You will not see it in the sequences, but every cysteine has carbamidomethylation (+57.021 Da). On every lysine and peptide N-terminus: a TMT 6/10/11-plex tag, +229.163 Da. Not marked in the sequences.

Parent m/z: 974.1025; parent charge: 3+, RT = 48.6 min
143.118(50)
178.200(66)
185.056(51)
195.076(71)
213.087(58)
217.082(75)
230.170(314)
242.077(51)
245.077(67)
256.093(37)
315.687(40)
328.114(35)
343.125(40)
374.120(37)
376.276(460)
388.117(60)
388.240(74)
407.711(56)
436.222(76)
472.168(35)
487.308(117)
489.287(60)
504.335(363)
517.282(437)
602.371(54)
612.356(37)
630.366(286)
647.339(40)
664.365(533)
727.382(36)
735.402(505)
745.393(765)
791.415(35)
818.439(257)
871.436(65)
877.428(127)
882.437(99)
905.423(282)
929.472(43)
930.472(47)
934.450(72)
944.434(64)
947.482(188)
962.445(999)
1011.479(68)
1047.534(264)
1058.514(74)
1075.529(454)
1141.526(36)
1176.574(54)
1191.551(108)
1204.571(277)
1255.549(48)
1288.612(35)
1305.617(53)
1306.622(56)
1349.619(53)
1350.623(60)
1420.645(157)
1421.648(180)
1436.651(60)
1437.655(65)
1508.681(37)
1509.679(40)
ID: GTELDCGIETDSGTDEEM(+15.99)ACQK
Assignment confidence: very high, 99%
Other contenders: none in contention
Calculated mass: 2919.2826 Da | Error: +1.1 ppm | Share of listed intensity explained: 88% | Backbone bonds with an ion: 17 of 21 | Protein's organism: Mus musculus | Neutral mass: 2919.286 Da | Order not fixed by the main ion series: G1-T2, S12-T14, D15-E16
Peaks accounted for: int TD at 217.082 | tag ion at 230.170 | int DE at 245.077 | int DEE at 374.120 | y(1) at 376.276 | b(2) at 388.240 | y(2)-NH3 at 487.308 | a(3) at 489.287 | y(2) at 504.335 | b(3) at 517.282 | a(4) at 602.371 | b(4)-H2O at 612.356 | b(4) at 630.366 | y(3)-NH3 at 647.339 | y(3) at 664.365 | b(5)-H2O at 727.382 | y(4) at 735.402 | b(5) at 745.393 | y(5)-CH4SO at 818.439 | a(6) at 877.428 | y(5) at 882.437 | b(6) at 905.423 | a(7) at 934.450 | b(7)-H2O at 944.434 | y(6)-CH4SO at 947.482 | b(7) at 962.445 | y(6) at 1011.479 | a(8) at 1047.534 | b(8) at 1075.529 | a(9) at 1176.574 | y(8)-CH4SO at 1191.551 | b(9) at 1204.571 | y(8) at 1255.549 | b(10) at 1305.617 | b(10) iso1 at 1306.622 | y(10)-CH4SO at 1349.619 | y(10)-CH4SO iso1 at 1350.623 | b(11) at 1420.645 | b(11) iso1 at 1421.648 | y(11)-CH4SO at 1436.651 | y(11)-CH4SO iso1 at 1437.655

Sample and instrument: This sample is of Mus musculus origin. Experimental condition: run type: fraction series; material: liver; genotype: Hlcs floxed; time: 24 h fasted; tmt mix: eGFP-injected control and iCre-injected Hlcs liver knockout; fraction: 5. Protease: trypsin. The mass spectrometer used was Orbitrap Fusion Lumos, with HCD as the fragmentation method.